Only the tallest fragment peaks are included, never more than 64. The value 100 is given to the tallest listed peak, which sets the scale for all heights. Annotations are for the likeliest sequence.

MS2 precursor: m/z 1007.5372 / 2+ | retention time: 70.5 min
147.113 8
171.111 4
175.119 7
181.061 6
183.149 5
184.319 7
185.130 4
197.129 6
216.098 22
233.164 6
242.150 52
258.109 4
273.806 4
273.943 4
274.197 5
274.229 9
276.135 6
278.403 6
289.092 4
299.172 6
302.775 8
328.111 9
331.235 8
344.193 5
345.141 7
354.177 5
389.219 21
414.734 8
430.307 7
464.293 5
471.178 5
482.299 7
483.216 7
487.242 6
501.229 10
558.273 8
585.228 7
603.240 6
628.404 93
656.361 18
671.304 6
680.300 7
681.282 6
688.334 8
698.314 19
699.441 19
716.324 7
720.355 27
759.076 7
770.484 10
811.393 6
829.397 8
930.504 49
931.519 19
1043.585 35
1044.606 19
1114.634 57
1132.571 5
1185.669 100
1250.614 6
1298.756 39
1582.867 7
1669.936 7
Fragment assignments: 147.113: y1 | 331.235: y3 | 430.307: y4 | 628.404: y6 | 699.441: y7 | 770.484: y8 | 930.504: y9 | 1043.585: y10 | 1114.634: y11 | 1185.669: y12 | 1298.756: y13 | 1669.936: y18 | 216.098: b2 | 345.141: b3 | 603.240: b7 | 716.324: b8 | 829.397: b9 | 328.111: b3-NH3 | 471.178: b5-H2O | 585.228: b7-H2O | 698.314: b8-H2O | 811.393: b9-H2O | 185.130: int. IA | 258.109: int. QE | 482.299: int. PTVLA
Candidates, best first:
  SQESGGGLIAAIC[+57.0215]AAPTVLAK	almost certain
Modifications: carbamidomethylation on C13
Molecular formula: C86H148N24O29S
Calculated monoisotopic mass: 2013.0565 Da
Precursor error: +1.7 ppm
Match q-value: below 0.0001
Source protein: Protein dj-1beta (dj-1beta, Q9VA37)
Protein's organism: Drosophila melanogaster

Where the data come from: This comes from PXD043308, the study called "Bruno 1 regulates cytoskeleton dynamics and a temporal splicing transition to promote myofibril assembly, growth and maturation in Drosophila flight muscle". Sample species: Drosophila melanogaster. Sample details: material: flight muscle. The proteins had been digested by trypsin. The fragmentation method was HCD, and the measurements were made on Q Exactive HF.